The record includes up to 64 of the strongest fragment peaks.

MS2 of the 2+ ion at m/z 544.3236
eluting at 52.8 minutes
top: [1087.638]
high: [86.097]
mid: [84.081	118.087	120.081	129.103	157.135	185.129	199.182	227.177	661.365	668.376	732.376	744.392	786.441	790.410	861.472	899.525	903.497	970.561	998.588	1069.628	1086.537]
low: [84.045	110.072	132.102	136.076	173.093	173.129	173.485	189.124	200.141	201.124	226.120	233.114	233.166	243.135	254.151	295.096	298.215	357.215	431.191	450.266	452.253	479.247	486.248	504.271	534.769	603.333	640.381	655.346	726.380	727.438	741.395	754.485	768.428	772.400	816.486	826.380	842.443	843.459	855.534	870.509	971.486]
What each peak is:
* 118.087 = y1 +V
* 233.114 = y2 +D
* 861.472 = y8
* 227.177 = b2 +LL
* 298.215 = b3 +A
* 754.485 = b7
* 855.534 = b8 +T
* 970.561 = b9 +D
* 843.459 = y8-H2O
* 199.182 = a2
* 1087.638 = precursor
* 84.081 = immonium K-NH3
* 86.097 = immonium L/I
Top hit: LLAKITNTDV
Match confidence: 0.99
Modified residues: none
Monoisotopic mass: 1086.6285 Da
Explained intensity: 45%
Backbone bonds with an ion: 5 of 9
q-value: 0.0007
Protein: G1/S-specific cyclin-D2 (CCND2, P30279)
Neutral mass: 1086.633 Da
Stretches of unproven order: K4-N7

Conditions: The sample was sourced from Homo sapiens. Proteolytic digestion was not part of the sample preparation. Instrument for these spectra: Orbitrap Fusion.